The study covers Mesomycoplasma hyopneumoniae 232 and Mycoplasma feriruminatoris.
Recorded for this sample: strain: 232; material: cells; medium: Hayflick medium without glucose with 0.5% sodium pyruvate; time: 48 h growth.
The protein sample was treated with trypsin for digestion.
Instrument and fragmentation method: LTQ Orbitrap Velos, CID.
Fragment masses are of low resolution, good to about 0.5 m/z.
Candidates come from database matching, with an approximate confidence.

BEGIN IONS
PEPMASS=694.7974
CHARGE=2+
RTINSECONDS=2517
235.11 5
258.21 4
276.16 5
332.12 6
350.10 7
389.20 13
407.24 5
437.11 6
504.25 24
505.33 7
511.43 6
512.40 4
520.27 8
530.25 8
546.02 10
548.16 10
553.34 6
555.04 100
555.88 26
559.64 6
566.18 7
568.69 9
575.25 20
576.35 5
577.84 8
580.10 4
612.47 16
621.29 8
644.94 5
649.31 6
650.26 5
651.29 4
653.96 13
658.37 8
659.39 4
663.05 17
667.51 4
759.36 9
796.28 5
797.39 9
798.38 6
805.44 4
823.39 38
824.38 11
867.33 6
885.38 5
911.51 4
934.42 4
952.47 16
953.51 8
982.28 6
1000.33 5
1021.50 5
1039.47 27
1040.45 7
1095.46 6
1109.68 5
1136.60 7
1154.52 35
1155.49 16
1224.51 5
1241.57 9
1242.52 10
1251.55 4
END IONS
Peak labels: b2 (235.11), y2-H2O (258.21), y2 (276.16), b3-H2O (332.12), b3 (350.10), y3 (389.20), b4 (437.11), y4 (504.25), y4 iso1 (505.33), y9^2 (520.27), b5-H2O (548.16), b5 (566.18), y5 (575.25), y5 iso1 (576.35), y10^2 (577.84), y11-H2O^2 (612.47), y11^2 (621.29), y6-H2O (658.37), b7-H2O (796.28), y7-H2O (805.44), y7 (823.39), y7 iso1 (824.38), b8-H2O (867.33), b8 (885.38), y8-H2O (934.42), y8 (952.47), y8 iso1 (953.51), b9-H2O (982.28), b9 (1000.33), y9-H2O (1021.50), y9 (1039.47), y9 iso1 (1040.45), b10-H2O (1095.46), y10 (1154.52), y10 iso1 (1155.49), y11 (1241.57), b11 (1242.52)
Peptide: FSDSEM[Oxidation]TADLEK, confident, 99%
Modified residues: oxidation on M6
Formula: C57H89N13O25S
Calculated monoisotopic mass: 1387.5813 Da
Share of listed intensity explained: 57%
Cleavages seen: 10 of 11
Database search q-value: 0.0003
From protein: Transcriptional regulator MraZ (mraZ, Q600Q0)
Location: 126-137
Measured neutral mass: 1387.580 Da
Order not fixed by the main ion series: M6-T7